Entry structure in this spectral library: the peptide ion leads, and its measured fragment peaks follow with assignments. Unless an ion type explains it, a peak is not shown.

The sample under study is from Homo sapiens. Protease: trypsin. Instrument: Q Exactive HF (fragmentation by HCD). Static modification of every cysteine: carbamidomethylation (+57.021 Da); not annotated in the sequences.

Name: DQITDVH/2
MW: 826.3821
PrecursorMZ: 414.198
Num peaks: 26
72.081 9 Imm-V
74.060 3 Imm-T
84.045 10 Imm-Q-NH3
86.097 34 Imm-L/I
88.040 37 a(1)
101.071 1 Imm-Q
110.072 23 Imm-H
156.077 100 y(1)
197.129 5 int IT-H2O
199.071 3 int TD-H2O
215.139 3 int IT
216.098 7 a(2)
217.082 3 int TD
226.083 9 b(2)-H2O
227.066 18 b(2)-NH3
237.135 5 y(2)-H2O
244.093 49 b(2)
255.145 40 y(2)
312.156 8 int ITD-H2O
316.150 1 int TDV
330.165 11 int ITD
347.680 3 y(6)-H2O++
370.173 10 y(3)
453.208 4 y(4)-H2O
471.220 27 y(4)
584.303 7 y(5)
Chance of being right: 0.98